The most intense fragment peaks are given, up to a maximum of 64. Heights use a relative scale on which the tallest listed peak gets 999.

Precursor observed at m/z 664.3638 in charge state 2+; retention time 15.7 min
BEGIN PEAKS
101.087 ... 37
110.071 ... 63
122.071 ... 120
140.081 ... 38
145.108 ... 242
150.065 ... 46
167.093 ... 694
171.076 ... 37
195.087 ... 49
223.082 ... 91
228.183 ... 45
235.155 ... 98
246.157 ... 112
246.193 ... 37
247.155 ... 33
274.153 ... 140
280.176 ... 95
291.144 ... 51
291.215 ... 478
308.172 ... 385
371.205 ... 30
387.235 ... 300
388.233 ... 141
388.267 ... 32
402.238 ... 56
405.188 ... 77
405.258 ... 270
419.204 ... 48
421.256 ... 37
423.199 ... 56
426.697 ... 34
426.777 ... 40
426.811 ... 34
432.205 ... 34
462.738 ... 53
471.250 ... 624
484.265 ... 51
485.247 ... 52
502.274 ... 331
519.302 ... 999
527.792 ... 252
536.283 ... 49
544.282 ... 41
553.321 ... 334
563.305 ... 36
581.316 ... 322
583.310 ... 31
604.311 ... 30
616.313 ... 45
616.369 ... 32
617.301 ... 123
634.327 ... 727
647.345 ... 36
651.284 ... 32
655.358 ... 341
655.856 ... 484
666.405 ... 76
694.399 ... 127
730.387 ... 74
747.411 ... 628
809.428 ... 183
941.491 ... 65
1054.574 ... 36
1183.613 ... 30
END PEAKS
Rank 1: [iTRAQ4plex]-ELH[Carbamidomethyl]LDNNK[iTRAQ4plex] [very likely, 90%]
Mods: an iTRAQ 4-plex tag on the N-terminus, carbamidomethylation on H3 and an iTRAQ 4-plex tag on K8
Formula: C51[13C]6H94N16[15N]2O18
Precursor error: -0.4 ppm
Backbone bonds with an ion: 7 of 7
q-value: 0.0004
Neutral mass: 1326.713 Da
Stretches of unproven order: none
Labelled peaks: 519.302 is y3; 634.327 is y4; 747.411 is y5; 471.250 is y6(2+); 655.856 is parent-NH3(2+); 291.215 is y1; 308.172 is internal-LH[Carbamidomethyl]; 655.358 is parent-H2O(2+); 553.321 is a3; 502.274 is y3-NH3; 581.316 is b3; 387.235 is b2; 405.258 is y2; 527.792 is y7(2+); 145.108 is tag ion; 809.428 is b5; 388.233 is y2-NH3; 274.153 is b1; 694.399 is b4; 617.301 is y4-NH3; 246.157 is a1; 280.176 is internal-LH[Carbamidomethyl]-CO; 666.405 is a4; 730.387 is y5-NH3; 941.491 is y6; 110.071 is immonium H; 423.199 is internal-H[Carbamidomethyl]LD; 462.738 is y6-NH3(2+); 536.283 is internal-LH[Carbamidomethyl]LD; 616.313 is y4-H2O; 421.256 is internal-LH[Carbamidomethyl]L; 563.305 is b3-H2O; 1054.574 is y7

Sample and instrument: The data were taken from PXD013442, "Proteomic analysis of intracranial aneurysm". Origin (species): Homo sapiens. Sample details: material: brain vessel tissue; groups in itraq mix: control and three intracranial aneurysm subgroups (pooled). Digested with trypsin. Fragment spectra were generated by HCD and measured on LTQ Orbitrap.